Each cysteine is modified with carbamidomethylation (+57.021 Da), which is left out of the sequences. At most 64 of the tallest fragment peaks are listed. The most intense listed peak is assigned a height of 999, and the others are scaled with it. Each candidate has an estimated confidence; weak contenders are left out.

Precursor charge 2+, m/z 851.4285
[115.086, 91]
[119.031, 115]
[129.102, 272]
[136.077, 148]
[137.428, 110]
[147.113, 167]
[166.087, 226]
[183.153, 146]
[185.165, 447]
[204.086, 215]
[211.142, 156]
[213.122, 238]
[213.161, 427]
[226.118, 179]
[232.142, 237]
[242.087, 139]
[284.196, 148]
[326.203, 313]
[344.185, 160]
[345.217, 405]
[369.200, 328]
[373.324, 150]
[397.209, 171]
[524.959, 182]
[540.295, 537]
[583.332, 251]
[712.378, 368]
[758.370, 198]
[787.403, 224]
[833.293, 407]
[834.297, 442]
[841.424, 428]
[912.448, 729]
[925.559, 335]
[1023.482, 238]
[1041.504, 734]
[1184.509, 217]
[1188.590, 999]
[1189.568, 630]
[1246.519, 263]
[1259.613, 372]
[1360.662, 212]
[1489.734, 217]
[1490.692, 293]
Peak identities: [(232.142, "y2"), (369.200, "y3"), (583.332, "y5"), (712.378, "y6"), (841.424, "y7"), (912.448, "y8"), (1041.504, "y9"), (1259.613, "y11"), (1360.662, "y12"), (213.161, "b2"), (1023.482, "y9-H2O"), (185.165, "a2"), (344.185, "int. LET")]
Proposed sequence: VLETAFEAEETIHGR
Reliability: confident
PTMs: none
Bond coverage: 10 of 14
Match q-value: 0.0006
Order not fixed by the main ion series: V1-L2, A5-F6, T11-I12, G14-R15

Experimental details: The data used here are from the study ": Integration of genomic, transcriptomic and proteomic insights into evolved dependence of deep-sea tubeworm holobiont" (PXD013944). Conditions of this sample: organism: Paraescarpia echinospica with endosymbiont; material: trophosome; setting: deep-sea cold seep. Protease for the digest: trypsin. Spectra were acquired on LTQ Orbitrap.